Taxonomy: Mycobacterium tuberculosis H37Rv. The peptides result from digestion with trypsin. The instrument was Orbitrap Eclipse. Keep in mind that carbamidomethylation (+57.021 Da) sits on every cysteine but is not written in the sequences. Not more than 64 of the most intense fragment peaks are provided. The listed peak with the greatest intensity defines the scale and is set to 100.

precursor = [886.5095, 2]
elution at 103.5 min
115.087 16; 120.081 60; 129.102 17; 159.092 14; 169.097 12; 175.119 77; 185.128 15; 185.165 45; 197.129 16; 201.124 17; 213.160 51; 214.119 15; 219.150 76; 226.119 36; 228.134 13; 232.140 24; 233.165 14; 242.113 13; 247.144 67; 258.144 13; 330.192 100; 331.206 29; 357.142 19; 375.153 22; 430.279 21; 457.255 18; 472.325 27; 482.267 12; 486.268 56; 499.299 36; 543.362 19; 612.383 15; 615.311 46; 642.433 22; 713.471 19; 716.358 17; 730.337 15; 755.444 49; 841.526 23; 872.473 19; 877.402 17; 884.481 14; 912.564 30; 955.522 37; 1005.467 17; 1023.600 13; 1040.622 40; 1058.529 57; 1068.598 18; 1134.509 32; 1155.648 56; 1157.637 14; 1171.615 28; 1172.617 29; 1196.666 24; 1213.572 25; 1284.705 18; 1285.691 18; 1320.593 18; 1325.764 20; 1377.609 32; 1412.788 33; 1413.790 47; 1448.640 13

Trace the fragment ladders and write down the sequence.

The precursor at m/z 886.5095, charge 2+, has a neutral mass of 1771.004 Da.

The y ions, taken from the C-terminus, build up from water plus a proton (19.018):
y1 175.119: +156.101 = R
y2 232.140: +57.021 = G
y3 331.206: +99.066 = V
y4 430.279: +99.073 = V
y5 543.362: +113.083 = L/I
y6 642.433: +99.071 = V
y7 713.471: +71.038 = A
y8 841.526: +128.055 = Q
y9 912.564: +71.038 = A
y10 1040.622: +128.058 = Q
y11 1155.648: +115.026 = D
y13 1325.764: +170.116 = possibly A + V, or G + L/I
y14 1412.788: +87.024 = S
From: last y ion; to: whole peptide (MH+); difference: 359.22 = unidentified residues

Partial sequence: (359.22 Da)S(170.116 Da)DQAQAVLVVGR. Leu and Ile weigh the same, so both are written L.

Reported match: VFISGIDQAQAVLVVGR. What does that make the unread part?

359.22: VFI, 359.221 by calculation
170.116: GI, 170.106 by calculation
Its calculated mass is 1770.999 Da, and the precursor gives 1771.004.

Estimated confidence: confident
Fragment annotation: 120.08 = F immonium, 175.12 = y1, 219.15 = a2, 232.14 = y2, 247.14 = b2, 258.14 = internal-ISG, 331.21 = y3, 430.28 = y4, 486.27 = b5-H2O, 543.36 = y5, 642.43 = y6, 713.47 = y7, 841.53 = y8, 912.56 = y9, 1023.60 = y10-NH3, 1040.62 = y10, 1155.65 = y11, 1325.76 = y13, 1412.79 = y14, 1413.79 = y14 M+1
Apparently also in the isolation window: VLLAGWEQFDEPVDR (2+), giving 213.16 = b2, 615.31 = y5, 730.34 = y6, 877.40 = y7, 1005.47 = y8, 1134.51 = y9, 1320.59 = y10, 1377.61 = y11, 1448.64 = y12